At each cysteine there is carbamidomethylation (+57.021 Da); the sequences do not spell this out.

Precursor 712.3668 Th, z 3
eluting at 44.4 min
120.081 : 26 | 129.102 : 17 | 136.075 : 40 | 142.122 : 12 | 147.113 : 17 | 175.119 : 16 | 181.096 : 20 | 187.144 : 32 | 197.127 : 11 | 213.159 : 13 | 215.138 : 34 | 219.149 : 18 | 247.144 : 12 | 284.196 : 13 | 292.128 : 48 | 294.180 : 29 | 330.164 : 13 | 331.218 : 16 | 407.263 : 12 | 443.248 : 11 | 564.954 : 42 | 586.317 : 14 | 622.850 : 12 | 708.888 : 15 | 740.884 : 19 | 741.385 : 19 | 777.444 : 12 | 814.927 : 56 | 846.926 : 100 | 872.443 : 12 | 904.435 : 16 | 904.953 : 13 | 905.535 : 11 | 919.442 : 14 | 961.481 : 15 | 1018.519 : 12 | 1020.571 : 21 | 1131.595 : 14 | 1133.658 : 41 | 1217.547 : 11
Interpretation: LTLDPDTAHPALM[+15.9949]LSPDRR
How sure: highly likely, 90%
Mods: oxidation on M13
Elemental formula: C91H151N27O30S
Monoisotopic mass: 2134.0841 Da
Intensity explained: 44%
Cleavages seen: 7 of 18
Species: Homo sapiens
Measured neutral mass: 2134.079 Da
Stretches of unproven order: L1-T2, P5-D6, T7-H9, P10-D17
Peak assignments: y15++ = 846.93 | y15-CH4SO++ = 814.93 | b2 = 215.14 | a2 = 187.14 | y13++ isotope = 741.39 | y13++ = 740.88 | y1 = 175.12 | y16++ = 904.44 | y2 = 331.22 | y13-CH4SO++ = 708.89 | y10++ = 586.32 | TLD internal = 330.16 | y7-H2O = 872.44 | b2-H2O = 197.13 | b4 = 443.25

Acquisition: Source species: Homo sapiens. Fragmentation was carried out by HCD.